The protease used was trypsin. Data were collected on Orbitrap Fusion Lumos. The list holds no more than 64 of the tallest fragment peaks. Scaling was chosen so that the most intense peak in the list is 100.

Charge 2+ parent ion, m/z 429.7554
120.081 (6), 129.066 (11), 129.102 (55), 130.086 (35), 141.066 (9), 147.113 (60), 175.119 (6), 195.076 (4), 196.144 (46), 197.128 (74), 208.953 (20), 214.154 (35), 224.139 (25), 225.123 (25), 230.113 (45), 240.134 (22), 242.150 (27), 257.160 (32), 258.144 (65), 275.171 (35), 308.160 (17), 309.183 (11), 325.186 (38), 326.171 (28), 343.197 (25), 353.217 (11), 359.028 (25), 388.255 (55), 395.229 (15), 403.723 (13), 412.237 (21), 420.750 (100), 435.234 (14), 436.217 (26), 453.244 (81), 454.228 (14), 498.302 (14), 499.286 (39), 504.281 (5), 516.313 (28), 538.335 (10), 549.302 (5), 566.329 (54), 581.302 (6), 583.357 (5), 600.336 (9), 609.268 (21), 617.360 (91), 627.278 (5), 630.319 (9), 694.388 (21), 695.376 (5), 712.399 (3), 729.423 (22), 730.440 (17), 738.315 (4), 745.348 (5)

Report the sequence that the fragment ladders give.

The precursor ion at m/z 429.7554 carries charge 2+, so its neutral mass is 857.496 Da.

y fragments, read from the C-terminus, starting with one water and one proton (19.018):
y1 147.113: +128.095 = K
y2 275.171: +128.058 = Q
y3 388.255: +113.084 = L/I
y4 516.313: +128.058 = Q
y5 617.360: +101.047 = T
y6 730.440: +113.080 = L/I
From the last y ion to the whole peptide (MH+): 128.06 = Q

b ladder from the N-terminus, baseline proton = 1.007:
b2 242.150: +241.143 = maybe L/I + Q; order not shown
b3 343.197: +101.047 = T
b(n) 712.399: +369.202 = an unresolved gap
Difference between MH+ less water and the last b ion: 128.09 = K

The sequence assigned to this spectrum is QLTQIQK, and its computed mass is 857.497 Da. The steps do not tell L from I, so the letters chosen there are not shown by the ladders.

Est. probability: 0.99
What each peak is: 147.11 -> y1 +K; 275.17 -> y2 +Q; 388.26 -> y3 +I; 516.31 -> y4 +Q; 617.36 -> y5 +T; 309.18 -> y5²⁺; 730.44 -> y6 +L; 242.15 -> b2 +QL; 343.20 -> b3 +T; 712.40 -> b6 +QIQ; 129.10 -> y1-H2O; 130.09 -> y1-NH3; 257.16 -> y2-H2O; 258.14 -> y2-NH3; 498.30 -> y4-H2O; 499.29 -> y4-NH3; 600.34 -> y5-NH3; 224.14 -> b2-H2O; 225.12 -> b2-NH3; 325.19 -> b3-H2O; 326.17 -> b3-NH3; 453.24 -> b4-H2O; 454.23 -> b4-NH3; 566.33 -> b5-H2O; 694.39 -> b6-H2O; 695.38 -> b6-NH3; 214.15 -> a2; 420.75 -> precursor-H2O²⁺; 230.11 -> internal-TQ